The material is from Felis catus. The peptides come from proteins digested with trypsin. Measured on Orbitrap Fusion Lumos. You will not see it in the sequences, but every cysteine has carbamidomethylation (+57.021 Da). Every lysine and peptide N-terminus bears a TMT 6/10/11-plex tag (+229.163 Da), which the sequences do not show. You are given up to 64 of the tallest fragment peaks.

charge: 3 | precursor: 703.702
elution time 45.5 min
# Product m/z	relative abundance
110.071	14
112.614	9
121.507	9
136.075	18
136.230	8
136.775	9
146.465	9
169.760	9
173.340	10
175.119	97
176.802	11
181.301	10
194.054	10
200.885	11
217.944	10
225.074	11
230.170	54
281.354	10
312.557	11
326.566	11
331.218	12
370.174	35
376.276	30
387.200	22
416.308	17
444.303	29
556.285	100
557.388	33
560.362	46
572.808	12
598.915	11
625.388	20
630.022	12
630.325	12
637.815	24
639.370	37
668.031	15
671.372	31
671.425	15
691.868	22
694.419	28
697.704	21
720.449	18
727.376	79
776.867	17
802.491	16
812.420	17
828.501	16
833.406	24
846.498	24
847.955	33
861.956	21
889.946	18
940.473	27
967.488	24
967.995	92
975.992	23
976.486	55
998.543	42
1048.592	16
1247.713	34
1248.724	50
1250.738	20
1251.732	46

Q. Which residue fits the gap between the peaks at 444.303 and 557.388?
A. The gap is 113.085, which matches leucine or isoleucine (L/I), residue mass 113.084.

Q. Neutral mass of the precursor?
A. In daltons, 2108.084, from (m/z − 1.00728) × 3.

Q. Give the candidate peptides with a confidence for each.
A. TIIYDNYNRPSGVPDR
Match probability: 0.98

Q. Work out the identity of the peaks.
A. y1 175.119, b15^2 967.995, y7 727.376, cleaved tag 230.170, y3-NH3 370.174, b3 557.388, b2 444.303, y11^2 637.815, y14^2 833.406, y3 387.200, b9^2 691.868, prec-H2O^3 697.704, b13^2 861.956, y15^2 889.946, immonium Y 136.075, b4 720.449, y13^2 776.867, a2 416.308, b12^2 812.420, b1 331.218, y6 630.325

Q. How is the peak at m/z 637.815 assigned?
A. Peak at m/z 637.815, assigned y11^2: the last 11 residues (NYNRPSGVPDR), charge 2+.

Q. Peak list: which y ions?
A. y1, y3, y6, y7, y11, y13, y14 and y15.

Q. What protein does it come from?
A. Ig lambda variable (A0A291NH95), residues 61 to 76.